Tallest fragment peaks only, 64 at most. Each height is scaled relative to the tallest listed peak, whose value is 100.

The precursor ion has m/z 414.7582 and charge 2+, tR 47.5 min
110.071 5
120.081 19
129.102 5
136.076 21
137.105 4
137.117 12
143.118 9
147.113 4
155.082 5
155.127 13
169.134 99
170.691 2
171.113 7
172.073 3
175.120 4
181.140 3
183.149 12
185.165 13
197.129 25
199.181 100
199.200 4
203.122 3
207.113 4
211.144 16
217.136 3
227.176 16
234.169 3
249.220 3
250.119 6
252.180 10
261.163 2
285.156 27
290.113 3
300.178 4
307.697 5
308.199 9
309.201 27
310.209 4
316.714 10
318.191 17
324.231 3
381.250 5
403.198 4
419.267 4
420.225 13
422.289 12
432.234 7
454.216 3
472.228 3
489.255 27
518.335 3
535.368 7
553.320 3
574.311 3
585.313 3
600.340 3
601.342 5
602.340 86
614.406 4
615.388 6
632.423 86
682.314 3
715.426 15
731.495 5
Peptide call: LILGNYK(+8) (confident)
Molecular formula: C33[13C]6H65N7[15N]2O10 | Theoretical neutral mass: 827.4996 Da | Precursor mass error: +2.7 ppm | Bond coverage: 6 of 6 | From protein: Long-chain-fatty-acid--CoA ligase 4 (ACSL4, O60488) | Organism: Homo sapiens | Observed mass: 827.502 Da | Order not shown by the fragments: none
Peak assignments: 136.076: imm. Y | 137.117: y1-H2O | 155.127: y1 | 199.181: a2 | 227.176: b2 | 285.156: int(LGN) | 300.178: y2-H2O | 318.191: y2 | 432.234: y3 | 472.228: y4-NH3 | 489.255: y4 | 585.313: y5-NH3 | 602.340: y5 | 715.426: y6

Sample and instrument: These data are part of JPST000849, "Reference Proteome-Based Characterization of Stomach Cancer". The sample was taken from Homo sapiens. Quantitative proteomic characterization of stomach (gastric) cancer cell lines using a SILAC-labelled reference proteome as an internal standard. Several gastric cancer cell lines (SNU-1, SNU-5, SNU-16, MKN-45, MKN-74) were analysed with replicates and peptide fractionation. Protease used: trypsin. Fragment spectra were generated by HCD and measured on Q Exactive.